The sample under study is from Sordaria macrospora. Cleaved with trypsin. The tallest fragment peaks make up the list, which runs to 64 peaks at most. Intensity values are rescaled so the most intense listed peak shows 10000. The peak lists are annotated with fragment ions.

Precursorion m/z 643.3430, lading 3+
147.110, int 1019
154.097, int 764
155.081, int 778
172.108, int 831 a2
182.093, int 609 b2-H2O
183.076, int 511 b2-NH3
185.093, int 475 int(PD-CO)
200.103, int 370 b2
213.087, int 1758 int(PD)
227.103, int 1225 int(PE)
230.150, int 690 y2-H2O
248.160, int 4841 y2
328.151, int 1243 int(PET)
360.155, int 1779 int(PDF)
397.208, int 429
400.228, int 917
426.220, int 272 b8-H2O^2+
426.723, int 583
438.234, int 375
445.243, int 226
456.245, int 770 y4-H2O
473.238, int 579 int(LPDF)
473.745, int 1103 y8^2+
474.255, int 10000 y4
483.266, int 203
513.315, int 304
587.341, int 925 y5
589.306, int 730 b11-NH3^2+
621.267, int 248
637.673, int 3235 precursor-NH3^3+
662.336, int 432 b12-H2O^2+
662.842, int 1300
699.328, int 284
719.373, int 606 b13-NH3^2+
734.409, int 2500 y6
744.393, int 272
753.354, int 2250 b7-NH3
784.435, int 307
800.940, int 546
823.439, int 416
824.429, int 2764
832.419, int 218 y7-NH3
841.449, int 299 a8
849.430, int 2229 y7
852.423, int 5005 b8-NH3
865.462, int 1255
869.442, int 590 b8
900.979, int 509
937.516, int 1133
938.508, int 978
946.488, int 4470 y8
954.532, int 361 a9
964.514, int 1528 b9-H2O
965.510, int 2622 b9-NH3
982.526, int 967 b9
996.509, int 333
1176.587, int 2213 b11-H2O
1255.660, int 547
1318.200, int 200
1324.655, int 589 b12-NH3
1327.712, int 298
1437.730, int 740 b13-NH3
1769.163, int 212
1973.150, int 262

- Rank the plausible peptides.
  QAEIDRGVLPDFLPETK
Confidence: 0.99
Lower-ranked matches: none found